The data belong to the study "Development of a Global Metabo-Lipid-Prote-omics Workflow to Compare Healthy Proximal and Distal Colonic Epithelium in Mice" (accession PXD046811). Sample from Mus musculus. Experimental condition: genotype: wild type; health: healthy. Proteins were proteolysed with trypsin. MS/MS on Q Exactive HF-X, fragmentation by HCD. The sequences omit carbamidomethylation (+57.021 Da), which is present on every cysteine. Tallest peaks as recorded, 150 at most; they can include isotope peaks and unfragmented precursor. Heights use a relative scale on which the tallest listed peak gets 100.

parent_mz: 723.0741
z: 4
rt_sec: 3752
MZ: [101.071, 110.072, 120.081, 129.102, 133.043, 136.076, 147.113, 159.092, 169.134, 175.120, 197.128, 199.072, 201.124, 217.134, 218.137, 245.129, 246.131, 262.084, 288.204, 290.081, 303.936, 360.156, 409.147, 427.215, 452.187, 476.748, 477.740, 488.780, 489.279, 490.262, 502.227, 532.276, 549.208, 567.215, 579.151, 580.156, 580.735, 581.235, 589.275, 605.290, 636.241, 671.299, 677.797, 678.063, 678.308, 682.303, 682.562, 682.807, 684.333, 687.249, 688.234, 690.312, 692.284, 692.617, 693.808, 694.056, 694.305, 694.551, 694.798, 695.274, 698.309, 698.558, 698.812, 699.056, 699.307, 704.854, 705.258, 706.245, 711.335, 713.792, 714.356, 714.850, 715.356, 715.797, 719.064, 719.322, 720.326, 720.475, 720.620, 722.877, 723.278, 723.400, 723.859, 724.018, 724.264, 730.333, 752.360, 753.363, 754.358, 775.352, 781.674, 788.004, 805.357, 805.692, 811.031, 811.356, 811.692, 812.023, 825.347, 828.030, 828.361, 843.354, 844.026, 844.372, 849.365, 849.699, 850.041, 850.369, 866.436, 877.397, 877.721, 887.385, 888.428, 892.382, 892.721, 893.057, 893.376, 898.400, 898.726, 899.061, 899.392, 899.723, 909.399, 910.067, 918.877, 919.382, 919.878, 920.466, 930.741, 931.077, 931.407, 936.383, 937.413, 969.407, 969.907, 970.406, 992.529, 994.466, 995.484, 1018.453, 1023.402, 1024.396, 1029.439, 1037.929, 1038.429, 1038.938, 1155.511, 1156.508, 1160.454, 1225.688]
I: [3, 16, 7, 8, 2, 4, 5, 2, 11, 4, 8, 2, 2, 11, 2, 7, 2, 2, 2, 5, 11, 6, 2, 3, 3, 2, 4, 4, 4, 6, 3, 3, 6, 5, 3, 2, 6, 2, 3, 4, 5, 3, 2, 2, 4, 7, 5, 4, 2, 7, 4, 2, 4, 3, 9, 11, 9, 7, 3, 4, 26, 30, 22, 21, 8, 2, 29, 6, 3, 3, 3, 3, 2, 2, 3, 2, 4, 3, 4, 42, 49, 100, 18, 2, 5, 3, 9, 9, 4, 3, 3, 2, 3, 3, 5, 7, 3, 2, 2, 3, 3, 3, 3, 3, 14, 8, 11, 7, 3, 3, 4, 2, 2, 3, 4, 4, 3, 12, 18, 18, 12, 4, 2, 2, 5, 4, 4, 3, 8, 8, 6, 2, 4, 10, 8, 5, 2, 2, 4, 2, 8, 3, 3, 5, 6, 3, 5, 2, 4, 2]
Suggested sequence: VPFDAATLHTSTAM(+15.99)AAQHGMDDDGTGQK (firm)
Mods: oxidation on M14
Precursor error: -1.1 ppm
Explained intensity: 34%
Backbone bonds with an ion: 14 of 27
Protein's organism: Mus musculus
Observed mass: 2888.267 Da
Peak annotations: 698.558 (y27^4+ isotope) | 698.309 (y27^4+) | 698.812 (y27^4+ 2nd isotope) | 699.056 (y27^4+ 3rd isotope) | 110.072 (imm. H) | 849.365 (y25^3+) | 898.400 (y26^3+) | 850.041 (y25^3+ 2nd isotope) | 169.134 (a2) | 969.407 (y19^2+) | 1023.402 (y10) | 849.699 (y25^3+ isotope) | 129.102 (y1-H2O) | 969.907 (y19^2+ isotope) | 197.128 (b2) | 931.077 (y27^3+ isotope) | 930.741 (y27^3+) | 850.369 (y25^3+ 3rd isotope) | 120.081 (imm. F) | 490.262 (y5) | 931.407 (y27^3+ 2nd isotope) | 360.156 (int PFD) | 580.735 (y11^2+) | 1038.429 (y20^2+ isotope) | 970.406 (y19^2+ 2nd isotope) | 147.113 (y1) | 918.877 (y18^2+) | 1037.929 (y20^2+) | 636.241 (y12-NH3^2+) | 811.031 (y24^3+) | 692.284 (y20^3+) | 720.326 (y7) | 919.382 (y18^2+ isotope) | 605.290 (y6) | 919.878 (y18^2+ 2nd isotope) | 1160.454 (y11) | 1038.938 (y20^2+ 2nd isotope) | 502.227 (int PFDAA) | 101.071 (imm. Q) | 692.617 (y20^3+ isotope) | 581.235 (y11^2+ isotope) | 715.797 (y14^2+) | 476.748 (b9^2+) | 684.333 (b7-H2O)